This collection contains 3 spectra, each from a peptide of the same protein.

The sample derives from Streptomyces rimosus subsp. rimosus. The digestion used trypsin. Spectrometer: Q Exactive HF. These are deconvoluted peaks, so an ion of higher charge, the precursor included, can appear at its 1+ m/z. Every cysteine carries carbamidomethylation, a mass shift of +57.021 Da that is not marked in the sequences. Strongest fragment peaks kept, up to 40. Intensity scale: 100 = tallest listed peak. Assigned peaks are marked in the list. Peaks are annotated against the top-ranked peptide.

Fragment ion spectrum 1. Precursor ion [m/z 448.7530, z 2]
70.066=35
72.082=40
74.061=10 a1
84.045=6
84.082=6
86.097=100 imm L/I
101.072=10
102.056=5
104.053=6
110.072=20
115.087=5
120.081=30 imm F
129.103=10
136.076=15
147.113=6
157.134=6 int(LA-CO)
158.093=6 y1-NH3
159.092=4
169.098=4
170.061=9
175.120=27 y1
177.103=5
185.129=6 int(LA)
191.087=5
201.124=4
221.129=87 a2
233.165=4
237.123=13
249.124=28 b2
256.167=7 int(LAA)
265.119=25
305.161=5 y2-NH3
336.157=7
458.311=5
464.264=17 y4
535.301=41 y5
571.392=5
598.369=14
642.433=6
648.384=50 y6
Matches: {"TFLAAAFR": "99%"}

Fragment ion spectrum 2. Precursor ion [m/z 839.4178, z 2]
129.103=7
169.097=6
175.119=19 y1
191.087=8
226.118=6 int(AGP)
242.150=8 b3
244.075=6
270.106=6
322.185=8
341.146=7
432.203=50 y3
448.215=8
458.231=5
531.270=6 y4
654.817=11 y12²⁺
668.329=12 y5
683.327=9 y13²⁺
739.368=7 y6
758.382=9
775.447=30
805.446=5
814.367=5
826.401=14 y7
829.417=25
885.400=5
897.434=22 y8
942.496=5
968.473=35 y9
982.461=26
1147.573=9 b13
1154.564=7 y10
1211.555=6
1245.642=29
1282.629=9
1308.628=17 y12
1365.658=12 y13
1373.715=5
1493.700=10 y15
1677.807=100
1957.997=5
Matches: {"ALGAGPGWAASAHVPCR": "99%"}

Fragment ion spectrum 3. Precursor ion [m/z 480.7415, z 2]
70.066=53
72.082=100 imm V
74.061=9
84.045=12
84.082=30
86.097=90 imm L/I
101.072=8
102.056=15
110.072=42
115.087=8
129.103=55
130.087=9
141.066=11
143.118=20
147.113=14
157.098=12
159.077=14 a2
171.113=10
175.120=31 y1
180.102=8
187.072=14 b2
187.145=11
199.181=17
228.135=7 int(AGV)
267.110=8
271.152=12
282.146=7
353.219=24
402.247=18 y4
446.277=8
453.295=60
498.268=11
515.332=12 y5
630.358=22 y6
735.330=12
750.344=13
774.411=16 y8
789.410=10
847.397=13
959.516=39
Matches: {"ADGSDIAGVR": "99%"}

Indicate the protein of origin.
DUF2264 domain-containing protein (SRIMR7_22635, A0ABY3Z3V7).

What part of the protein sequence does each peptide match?
TFLAAAFR (80-87), ALGAGPGWAASAHVPCR (487-503), ADGSDIAGVR (504-513).

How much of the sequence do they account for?
The coverage comes to 35 of 646 residues, or 5%.